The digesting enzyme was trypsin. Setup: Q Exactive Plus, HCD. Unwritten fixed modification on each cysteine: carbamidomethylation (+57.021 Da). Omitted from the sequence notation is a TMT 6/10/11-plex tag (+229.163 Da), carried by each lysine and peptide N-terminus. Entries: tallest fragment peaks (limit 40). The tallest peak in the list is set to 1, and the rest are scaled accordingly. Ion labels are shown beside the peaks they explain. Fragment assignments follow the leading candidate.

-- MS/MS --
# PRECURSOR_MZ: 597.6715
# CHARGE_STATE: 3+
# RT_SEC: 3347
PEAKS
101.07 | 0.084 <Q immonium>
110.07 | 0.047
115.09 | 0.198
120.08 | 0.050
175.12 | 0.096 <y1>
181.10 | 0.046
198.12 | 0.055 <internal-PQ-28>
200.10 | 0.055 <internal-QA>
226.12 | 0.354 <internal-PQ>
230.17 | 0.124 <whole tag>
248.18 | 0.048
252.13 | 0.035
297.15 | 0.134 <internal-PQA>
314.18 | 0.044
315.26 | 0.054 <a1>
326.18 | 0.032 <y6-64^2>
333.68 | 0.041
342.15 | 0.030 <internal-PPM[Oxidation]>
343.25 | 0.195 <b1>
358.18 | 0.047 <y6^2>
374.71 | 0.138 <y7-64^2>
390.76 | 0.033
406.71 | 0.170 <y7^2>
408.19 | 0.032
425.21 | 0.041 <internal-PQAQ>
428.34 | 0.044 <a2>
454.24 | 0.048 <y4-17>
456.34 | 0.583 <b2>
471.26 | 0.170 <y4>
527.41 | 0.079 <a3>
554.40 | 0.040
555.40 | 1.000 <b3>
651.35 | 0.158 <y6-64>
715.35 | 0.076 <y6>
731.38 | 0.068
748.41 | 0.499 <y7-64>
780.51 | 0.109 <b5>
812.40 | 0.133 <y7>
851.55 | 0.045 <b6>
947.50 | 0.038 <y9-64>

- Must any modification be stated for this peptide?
  Yes, this peptide has oxidation on M10.

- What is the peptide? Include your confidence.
  LLVPQAQPPM[Oxidation]PAQR (confidence 0.99)

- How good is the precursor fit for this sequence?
  -8.3 ppm, based on a calculated m/z of 597.6765.

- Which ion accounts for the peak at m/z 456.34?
  The annotation at m/z 456.34 is b2, which stands for the first 2 residues (LL), charge 1+.